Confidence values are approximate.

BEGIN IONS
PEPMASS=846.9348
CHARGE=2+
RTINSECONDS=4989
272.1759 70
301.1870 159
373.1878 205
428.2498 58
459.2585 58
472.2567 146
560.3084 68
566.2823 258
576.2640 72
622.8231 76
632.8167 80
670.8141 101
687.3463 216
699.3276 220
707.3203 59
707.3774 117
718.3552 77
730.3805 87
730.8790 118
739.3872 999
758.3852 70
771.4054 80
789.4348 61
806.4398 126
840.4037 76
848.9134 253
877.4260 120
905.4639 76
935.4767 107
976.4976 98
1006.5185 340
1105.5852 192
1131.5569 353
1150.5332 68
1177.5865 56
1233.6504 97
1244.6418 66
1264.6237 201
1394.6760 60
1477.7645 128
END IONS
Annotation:
y3 301.19
QPF internal 373.19
y5 459.26
PFQV internal 472.26
y6 560.31
b6 687.35
y7 707.38
y14-H2O(2+) 730.38
y14-NH3(2+) 730.88
y14(2+) 739.39
b7 758.39
y8 806.44
y9 935.48
y10 1006.52
y11 1105.59
y12 1233.65
y14 1477.76
Candidates: {"SQPFQVAEVFTGTPGK": "99%"}
Formula: C77H117N19O24; Error: +1.9 ppm; Bonds covered: 10 of 15; Neutral mass: 1691.855 Da; Stretches of unproven order: S1-Q2, P3-F4, G12-T13, P14-K16

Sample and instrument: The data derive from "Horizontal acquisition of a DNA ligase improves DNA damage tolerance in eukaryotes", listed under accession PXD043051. In terms of species, the sample is from Adineta vaga. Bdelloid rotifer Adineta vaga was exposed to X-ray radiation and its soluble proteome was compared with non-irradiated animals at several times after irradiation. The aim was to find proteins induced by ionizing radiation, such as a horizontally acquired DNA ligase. The sample: material: whole animal soluble protein extract. Proteolytic enzyme: trypsin. Run on timsTOF Pro.